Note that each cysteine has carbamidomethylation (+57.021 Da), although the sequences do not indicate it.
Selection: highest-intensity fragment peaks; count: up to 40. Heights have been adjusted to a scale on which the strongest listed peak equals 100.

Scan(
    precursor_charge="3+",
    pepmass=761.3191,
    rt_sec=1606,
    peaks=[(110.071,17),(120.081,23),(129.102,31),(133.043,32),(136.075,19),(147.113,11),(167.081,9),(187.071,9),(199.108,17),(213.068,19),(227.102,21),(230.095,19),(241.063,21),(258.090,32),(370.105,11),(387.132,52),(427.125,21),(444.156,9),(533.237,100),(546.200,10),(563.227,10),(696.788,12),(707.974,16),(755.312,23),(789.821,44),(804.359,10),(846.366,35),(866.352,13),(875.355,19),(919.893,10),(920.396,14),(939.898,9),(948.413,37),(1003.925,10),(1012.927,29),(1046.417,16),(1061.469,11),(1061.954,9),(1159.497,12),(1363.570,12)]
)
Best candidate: CPEGFLGEYCQHRDPCEK - secure
Modified residues: only the fixed ones | Elemental formula: C95H140N28O32S3 | Calculated mass: 2280.9351 Da | Explained intensity: 82% | Backbone bonds with an ion: 10 of 17
Peak identities:
* 147.11 = y1
* 533.24 = y4
* 804.36 = y6
* 696.79 = y10(2+)
* 789.82 = y12(2+)
* 846.37 = y13(2+)
* 919.89 = y14(2+)
* 948.41 = y15(2+)
* 1012.93 = y16(2+)
* 1061.47 = y17(2+)
* 707.97 = y17(3+)
* 258.09 = b2
* 387.13 = b3
* 444.16 = b4
* 875.36 = b14(2+)
* 129.10 = y1-H2O
* 939.90 = y15-NH3(2+)
* 1003.93 = y16-H2O(2+)
* 866.35 = b14-H2O(2+)
* 133.04 = a1
* 230.10 = a2
* 755.31 = prec-H2O(3+)
* 187.07 = internal-EG
* 199.11 = internal-PE-CO
* 227.10 = internal-PE
* 110.07 = immonium H
* 120.08 = immonium F
* 136.08 = immonium Y
* 920.40 = y14(2+) M+1

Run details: This one is from Homo sapiens. Sample details: material: urine; clinical group: healthy; extract: protein fraction (ultrafiltration retentate, digested); fraction: fraction 7-9; method: LC-MS/MS, Q Exactive. Fragmentation: HCD.